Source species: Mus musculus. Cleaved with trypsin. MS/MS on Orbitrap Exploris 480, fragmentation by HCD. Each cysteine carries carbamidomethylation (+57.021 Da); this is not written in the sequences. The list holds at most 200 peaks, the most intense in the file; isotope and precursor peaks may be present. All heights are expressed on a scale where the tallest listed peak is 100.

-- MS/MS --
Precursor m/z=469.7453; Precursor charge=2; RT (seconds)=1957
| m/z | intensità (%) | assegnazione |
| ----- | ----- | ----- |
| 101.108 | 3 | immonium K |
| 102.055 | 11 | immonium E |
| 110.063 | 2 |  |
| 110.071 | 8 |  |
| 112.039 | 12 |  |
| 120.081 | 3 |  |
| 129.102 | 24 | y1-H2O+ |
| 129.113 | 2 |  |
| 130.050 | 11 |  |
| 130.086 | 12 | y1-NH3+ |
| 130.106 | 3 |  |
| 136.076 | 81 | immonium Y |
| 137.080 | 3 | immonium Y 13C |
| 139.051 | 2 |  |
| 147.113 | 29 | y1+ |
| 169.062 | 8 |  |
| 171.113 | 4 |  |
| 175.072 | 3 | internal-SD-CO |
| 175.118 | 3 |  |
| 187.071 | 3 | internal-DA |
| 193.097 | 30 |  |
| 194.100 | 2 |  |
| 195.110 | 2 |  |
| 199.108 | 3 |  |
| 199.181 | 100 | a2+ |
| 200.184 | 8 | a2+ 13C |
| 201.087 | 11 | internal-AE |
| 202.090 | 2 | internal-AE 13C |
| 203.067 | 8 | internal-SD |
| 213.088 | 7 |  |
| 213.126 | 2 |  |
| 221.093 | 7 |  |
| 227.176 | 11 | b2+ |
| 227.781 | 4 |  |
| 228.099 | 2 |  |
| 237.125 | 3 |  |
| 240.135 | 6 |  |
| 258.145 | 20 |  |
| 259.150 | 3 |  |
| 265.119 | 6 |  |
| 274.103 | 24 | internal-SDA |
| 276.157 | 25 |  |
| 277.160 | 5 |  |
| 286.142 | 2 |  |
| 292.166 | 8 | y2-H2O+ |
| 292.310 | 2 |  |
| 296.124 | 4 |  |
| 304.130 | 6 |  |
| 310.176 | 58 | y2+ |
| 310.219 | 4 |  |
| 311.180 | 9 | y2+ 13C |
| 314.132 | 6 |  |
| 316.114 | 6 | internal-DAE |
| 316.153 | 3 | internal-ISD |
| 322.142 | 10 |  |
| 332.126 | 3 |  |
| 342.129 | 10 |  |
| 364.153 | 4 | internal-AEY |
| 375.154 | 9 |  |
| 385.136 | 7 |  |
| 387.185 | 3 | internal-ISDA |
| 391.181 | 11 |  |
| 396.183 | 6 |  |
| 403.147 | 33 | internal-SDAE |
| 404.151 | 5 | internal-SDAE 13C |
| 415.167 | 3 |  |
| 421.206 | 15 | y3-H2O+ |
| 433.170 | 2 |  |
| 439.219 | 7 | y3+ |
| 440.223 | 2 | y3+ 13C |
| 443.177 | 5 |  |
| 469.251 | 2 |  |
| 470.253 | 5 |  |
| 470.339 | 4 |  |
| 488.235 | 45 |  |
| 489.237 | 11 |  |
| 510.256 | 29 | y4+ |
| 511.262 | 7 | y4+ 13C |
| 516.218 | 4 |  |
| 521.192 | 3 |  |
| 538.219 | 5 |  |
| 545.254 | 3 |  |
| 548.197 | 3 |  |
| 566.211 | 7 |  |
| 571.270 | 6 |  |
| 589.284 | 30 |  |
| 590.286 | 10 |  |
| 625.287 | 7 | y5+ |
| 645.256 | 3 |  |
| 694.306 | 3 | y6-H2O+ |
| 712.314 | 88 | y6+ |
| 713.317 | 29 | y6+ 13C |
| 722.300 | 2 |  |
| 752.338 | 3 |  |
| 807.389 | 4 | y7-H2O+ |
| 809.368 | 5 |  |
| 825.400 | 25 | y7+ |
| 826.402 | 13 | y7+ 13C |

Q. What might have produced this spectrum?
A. IISDAEYK
ID confidence: near certain
Next best: none

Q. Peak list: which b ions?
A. b2.

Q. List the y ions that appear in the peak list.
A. y1, y2, y3, y4, y5, y6 and y7.

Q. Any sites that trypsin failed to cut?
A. No missed sites.